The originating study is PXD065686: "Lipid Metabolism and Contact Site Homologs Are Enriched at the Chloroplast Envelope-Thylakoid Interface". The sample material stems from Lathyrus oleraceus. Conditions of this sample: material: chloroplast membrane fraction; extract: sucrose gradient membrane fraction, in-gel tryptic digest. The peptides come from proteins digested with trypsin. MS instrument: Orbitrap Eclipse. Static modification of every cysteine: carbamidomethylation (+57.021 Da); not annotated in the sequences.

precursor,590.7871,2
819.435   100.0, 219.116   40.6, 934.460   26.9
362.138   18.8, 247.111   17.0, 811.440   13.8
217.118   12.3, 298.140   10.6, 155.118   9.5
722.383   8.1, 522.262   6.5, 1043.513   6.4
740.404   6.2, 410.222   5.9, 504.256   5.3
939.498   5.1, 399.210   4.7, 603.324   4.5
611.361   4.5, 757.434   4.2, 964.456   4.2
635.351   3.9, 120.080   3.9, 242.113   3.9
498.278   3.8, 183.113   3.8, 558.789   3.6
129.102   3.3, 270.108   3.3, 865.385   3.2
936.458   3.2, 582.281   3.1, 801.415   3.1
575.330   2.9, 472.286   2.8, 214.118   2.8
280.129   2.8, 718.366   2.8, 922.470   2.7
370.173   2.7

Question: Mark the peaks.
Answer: y7 = 819.435, a2 = 219.116, y8 = 934.460, b3 = 362.138, b2 = 247.111, y2 = 217.118, b3-CH4SO = 298.140, y6 = 722.383, y7^2 = 410.222, int PSYR = 504.256, int PSYRV = 603.324, b8 = 964.456, y5 = 635.351, b2-CH4SO = 183.113, precursor-CH4SO^2 = 558.789, b7 = 865.385, a8 = 936.458, y4 = 472.286

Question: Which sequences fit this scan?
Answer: M(+15.99)VDPSYRVPT, confident